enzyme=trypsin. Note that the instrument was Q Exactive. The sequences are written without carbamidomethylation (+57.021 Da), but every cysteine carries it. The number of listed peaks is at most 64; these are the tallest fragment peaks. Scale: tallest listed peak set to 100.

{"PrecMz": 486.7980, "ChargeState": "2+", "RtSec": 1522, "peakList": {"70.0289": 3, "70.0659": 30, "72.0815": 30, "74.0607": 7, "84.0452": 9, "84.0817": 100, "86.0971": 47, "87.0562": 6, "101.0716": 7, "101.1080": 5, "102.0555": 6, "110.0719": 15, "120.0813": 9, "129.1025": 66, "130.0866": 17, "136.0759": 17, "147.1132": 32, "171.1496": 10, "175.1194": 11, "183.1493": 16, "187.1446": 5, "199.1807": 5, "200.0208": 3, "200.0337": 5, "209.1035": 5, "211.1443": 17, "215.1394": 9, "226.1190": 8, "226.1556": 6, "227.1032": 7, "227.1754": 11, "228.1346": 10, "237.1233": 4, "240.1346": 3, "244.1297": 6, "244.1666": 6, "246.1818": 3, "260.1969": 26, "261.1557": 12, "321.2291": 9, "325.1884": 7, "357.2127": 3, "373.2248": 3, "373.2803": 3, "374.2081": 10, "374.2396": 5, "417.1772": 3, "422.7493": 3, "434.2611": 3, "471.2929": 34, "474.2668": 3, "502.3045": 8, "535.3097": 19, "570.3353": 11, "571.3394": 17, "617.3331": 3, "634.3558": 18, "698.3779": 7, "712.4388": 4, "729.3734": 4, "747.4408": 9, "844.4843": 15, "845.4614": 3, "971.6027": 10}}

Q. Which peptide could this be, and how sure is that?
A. KPIYPLNK - 99%

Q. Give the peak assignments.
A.
| m/z | ion |
|---|---|
| 70.0659 | imm P |
| 84.0817 | imm K-NH3 |
| 86.0971 | imm L/I |
| 87.0562 | imm N |
| 101.1080 | a1+ |
| 129.1025 | y1-H2O+ |
| 130.0866 | y1-NH3+ |
| 136.0759 | imm Y |
| 147.1132 | y1+ |
| 226.1556 | b2+ |
| 244.1297 | y2-NH3+ |
| 261.1557 | y2+ |
| 321.2291 | b3-H2O+ |
| 325.1884 | internal PLN |
| 357.2127 | y3-NH3+ |
| 374.2081 | internal PIY |
| 374.2396 | y3+ |
| 422.7493 | y7++ |
| 471.2929 | y4+ |
| 502.3045 | b4+ |
| 617.3331 | y5-NH3+ |
| 634.3558 | y5+ |
| 712.4388 | b6+ |
| 747.4408 | y6+ |

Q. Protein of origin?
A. M81 family metallopeptidase (FUT82_04285, A0AAE6IS75, Treponema phagedenis), residues 479 to 486 (other genes whose proteins hold it: 1).

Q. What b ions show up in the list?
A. b2, b4 and b6.

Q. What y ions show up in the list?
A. y1, y2, y3, y4, y5, y6 and y7.

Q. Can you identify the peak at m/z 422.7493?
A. The ion observed at m/z 422.7493 is y7++. It represents the last 7 residues (PIYPLNK), charge 2+.